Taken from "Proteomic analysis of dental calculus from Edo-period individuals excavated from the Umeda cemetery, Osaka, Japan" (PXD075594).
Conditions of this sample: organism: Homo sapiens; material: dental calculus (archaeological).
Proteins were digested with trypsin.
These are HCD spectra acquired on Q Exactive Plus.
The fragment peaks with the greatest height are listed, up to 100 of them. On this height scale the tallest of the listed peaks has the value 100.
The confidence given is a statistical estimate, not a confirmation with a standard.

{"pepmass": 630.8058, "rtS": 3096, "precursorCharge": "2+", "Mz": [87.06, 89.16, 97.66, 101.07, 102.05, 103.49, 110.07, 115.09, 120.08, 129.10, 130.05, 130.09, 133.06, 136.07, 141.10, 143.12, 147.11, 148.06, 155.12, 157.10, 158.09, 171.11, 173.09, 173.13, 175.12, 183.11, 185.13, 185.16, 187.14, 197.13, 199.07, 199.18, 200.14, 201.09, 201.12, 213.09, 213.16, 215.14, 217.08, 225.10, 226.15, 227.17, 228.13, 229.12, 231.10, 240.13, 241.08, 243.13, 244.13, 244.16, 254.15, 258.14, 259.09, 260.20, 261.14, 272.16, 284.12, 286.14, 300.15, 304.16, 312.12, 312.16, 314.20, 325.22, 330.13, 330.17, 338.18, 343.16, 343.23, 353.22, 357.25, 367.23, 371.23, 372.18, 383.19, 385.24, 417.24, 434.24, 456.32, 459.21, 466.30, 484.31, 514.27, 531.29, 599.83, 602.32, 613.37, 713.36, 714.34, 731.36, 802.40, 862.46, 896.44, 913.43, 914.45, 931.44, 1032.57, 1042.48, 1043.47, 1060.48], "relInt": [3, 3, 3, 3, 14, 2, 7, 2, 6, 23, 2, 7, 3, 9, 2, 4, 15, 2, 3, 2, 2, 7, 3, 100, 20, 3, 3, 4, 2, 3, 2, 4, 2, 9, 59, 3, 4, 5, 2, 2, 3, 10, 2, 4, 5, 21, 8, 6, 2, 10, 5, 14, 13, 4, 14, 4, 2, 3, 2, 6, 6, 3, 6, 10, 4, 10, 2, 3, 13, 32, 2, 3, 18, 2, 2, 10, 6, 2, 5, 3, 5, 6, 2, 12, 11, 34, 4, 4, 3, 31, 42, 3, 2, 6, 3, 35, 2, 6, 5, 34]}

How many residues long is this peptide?
It contains 11 residues.

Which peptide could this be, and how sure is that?
SLEEAEANLQ(deam)R
Reliability: 99%

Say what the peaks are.
| m/z | ion |
|---|---|
| 175.12 | y1 |
| 304.16 | y2 |
| 417.24 | y3 |
| 531.29 | y4 |
| 602.32 | y5 |
| 731.36 | y6 |
| 802.40 | y7 |
| 931.44 | y8 |
| 1060.48 | y9 |
| 201.12 | b2 |
| 330.17 | b3 |
| 459.21 | b4 |
| 158.09 | y1-NH3 |
| 713.36 | y6-H2O |
| 714.34 | y6-NH3 |
| 913.43 | y8-H2O |
| 183.11 | b2-H2O |
| 312.16 | b3-H2O |
| 173.13 | a2 |
| 173.09 | int(EA-CO) |
| 200.14 | int(NL-CO) |
| 201.09 | int(EA) |
| 215.14 | int(LE-CO) |
| 228.13 | int(NL) |
| 231.10 | int(EE-CO) |
| 241.08 | int(EE-H2O) |
| 243.13 | int(LE) |
| 259.09 | int(EE) |
| 312.12 | int(EEA-H2O) |
| 330.13 | int(EEA) |
| 372.18 | int(LEE) |
| 87.06 | imm. N |
| 102.05 | imm. E |

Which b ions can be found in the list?
b2, b3 and b4.

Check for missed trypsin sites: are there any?
Missed sites: 0.

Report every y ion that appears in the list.
y1, y2, y3, y4, y5, y6, y7, y8 and y9.

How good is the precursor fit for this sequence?
Theoretical m/z = 630.8070, thus error = -1.8 ppm.